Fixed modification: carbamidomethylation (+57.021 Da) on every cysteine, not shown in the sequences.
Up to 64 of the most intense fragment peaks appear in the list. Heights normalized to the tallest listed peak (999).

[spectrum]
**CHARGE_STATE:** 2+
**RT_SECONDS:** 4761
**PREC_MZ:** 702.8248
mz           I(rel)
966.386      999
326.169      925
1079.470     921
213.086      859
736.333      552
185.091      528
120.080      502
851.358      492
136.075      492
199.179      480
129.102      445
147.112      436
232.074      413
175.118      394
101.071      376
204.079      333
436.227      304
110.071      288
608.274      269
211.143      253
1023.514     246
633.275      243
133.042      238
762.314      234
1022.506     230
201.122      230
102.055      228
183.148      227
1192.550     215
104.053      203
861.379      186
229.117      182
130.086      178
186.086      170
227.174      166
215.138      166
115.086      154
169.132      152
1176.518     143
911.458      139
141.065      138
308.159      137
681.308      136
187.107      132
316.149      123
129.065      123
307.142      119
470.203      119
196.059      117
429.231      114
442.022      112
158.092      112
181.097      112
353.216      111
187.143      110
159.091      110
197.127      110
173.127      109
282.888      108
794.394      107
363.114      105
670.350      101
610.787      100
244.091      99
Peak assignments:
- 175.118: y_1
- 436.227: y_3
- 608.274: y_5
- 736.333: y_6
- 851.358: y_7
- 966.386: y_8
- 1079.470: y_9
- 1192.550: y_10
- 213.086: b_2
- 326.169: b_3
- 158.092: y_1-17
- 308.159: b_3-18
- 185.091: a_2
- 183.148: PL-28 internal
- 186.086: QG internal
- 199.179: LL-28 internal
- 201.122: LD-28 internal
- 211.143: PL internal
- 227.174: LL internal
- 229.117: LD internal
- 244.091: DQ internal
- 101.071: imm(Q)
- 120.080: imm(F)
Likeliest peptide: DPLLDDQGDFNR
Match probability: 99%
PTMs: none | Precursor error: +2.4 ppm | Backbone bonds with an ion: 8 of 11 | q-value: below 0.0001 | Taxon: Sparus aurata | Observed mass: 1403.635 Da

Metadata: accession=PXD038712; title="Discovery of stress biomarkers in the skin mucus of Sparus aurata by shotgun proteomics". The sample analysed here came from Sparus aurata. Experimental condition: material: skin mucus; treatment: hypoxia. Proteolysis was carried out with trypsin. Instrument used: Q Exactive.